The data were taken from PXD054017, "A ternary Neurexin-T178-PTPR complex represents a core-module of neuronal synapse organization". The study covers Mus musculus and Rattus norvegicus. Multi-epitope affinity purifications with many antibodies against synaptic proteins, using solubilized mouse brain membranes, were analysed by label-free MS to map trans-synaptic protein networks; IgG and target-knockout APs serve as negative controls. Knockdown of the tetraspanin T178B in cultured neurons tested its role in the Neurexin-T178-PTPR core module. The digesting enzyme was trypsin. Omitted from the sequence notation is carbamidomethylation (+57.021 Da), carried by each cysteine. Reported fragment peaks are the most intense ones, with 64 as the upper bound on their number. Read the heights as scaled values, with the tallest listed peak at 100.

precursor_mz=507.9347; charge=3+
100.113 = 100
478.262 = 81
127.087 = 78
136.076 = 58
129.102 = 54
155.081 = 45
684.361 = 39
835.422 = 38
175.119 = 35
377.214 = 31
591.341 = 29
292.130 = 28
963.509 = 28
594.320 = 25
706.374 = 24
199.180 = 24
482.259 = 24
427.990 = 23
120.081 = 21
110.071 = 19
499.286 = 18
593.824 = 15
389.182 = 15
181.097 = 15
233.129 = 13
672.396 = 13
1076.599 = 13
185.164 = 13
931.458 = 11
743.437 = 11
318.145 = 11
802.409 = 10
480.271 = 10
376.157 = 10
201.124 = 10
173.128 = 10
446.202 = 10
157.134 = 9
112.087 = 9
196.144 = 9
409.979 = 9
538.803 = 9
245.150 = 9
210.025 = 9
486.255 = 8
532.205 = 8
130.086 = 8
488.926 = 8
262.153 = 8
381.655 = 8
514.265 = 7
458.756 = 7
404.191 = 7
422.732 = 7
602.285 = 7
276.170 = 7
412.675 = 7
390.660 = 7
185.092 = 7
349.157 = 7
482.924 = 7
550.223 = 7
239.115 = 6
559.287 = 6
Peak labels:
y1 +R	175.119
y2 +T	276.170
y3 +T	377.214
y4 +T	478.262
y5 +I	591.341
y6 +D	706.374
y7 +E	835.422
y8 +K	963.509
y8^2+	482.259
y9 +I	1076.599
y9^2+	538.803
y11^2+ +YQ	684.361
y12^3+ +P	488.926
b2 +GP	155.081
b3 +Y	318.145
b4 +Q	446.202
b5 +I	559.287
b8 +KED	931.458
y10-18^2+	593.824
y10-17^2+	594.320
b9-17^2+	514.265
a2	127.087
YQ internal	292.130
PYQ internal	389.182
IKED internal	486.255
QIKE internal	499.286
Imm-R-17	112.087
Imm-Y	136.076
Match: GPYQIKEDITTTR, 99%
PTMs: none | Monoisotopic mass: 1520.7835 Da | Precursor error: -0.8 ppm | Matched intensity: 58% | Bonds covered: 12 of 12 | Specificity: one end was not made by the enzyme